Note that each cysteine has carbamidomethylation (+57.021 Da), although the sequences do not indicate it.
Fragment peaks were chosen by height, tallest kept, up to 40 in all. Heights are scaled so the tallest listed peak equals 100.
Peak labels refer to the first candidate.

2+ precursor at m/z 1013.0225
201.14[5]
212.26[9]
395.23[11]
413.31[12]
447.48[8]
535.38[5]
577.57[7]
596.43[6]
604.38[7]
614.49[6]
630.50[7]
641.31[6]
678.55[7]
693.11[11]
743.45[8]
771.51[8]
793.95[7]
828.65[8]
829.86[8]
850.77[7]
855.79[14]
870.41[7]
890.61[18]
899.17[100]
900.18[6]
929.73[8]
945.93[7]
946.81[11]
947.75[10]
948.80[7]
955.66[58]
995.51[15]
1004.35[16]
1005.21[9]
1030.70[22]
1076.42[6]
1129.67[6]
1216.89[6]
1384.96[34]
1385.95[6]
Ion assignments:
- y4, 447.48
- y7 +PVQ, 771.51
- y8 +G, 828.65
- y9 +T, 929.73
- y10 +T, 1030.70
- y11 +V, 1129.67
- y12 +S, 1216.89
- y14 +PA, 1384.96
- y14 2+, 693.11
- y17 2+ +NSN, 850.77
- y18 2+ +P, 899.17
- y19 2+ +L, 955.66
- b6, 641.31
- b10, 995.51
- y19-H2O 2+, 946.81
- b2-NH3, 212.26
- a2, 201.14
- p-H2O 2+, 1004.35
- y14 isotope, 1385.95
What it could be:
1. DLPNSNPASVTTGPVQGSRK	high
Formula: C84H141N27O31 | Precursor error: +0.9 ppm | Share of listed intensity explained: 67% | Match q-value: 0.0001 | Precursor neutral mass: 2024.030 Da | Order not fixed by the main ion series: N4-N6, P7-A8, P14-Q16, G17-K20

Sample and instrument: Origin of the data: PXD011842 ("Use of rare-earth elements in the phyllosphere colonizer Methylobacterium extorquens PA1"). In terms of species, the sample is from Methylorubrum extorquens PA1. Sample details: strain: PA1; material: bacterial cells. Protein digestion was performed with trypsin. Note that the data were acquired on Orbitrap Fusion with HCD fragmentation. MS2 resolution: low (0.5 m/z tolerance).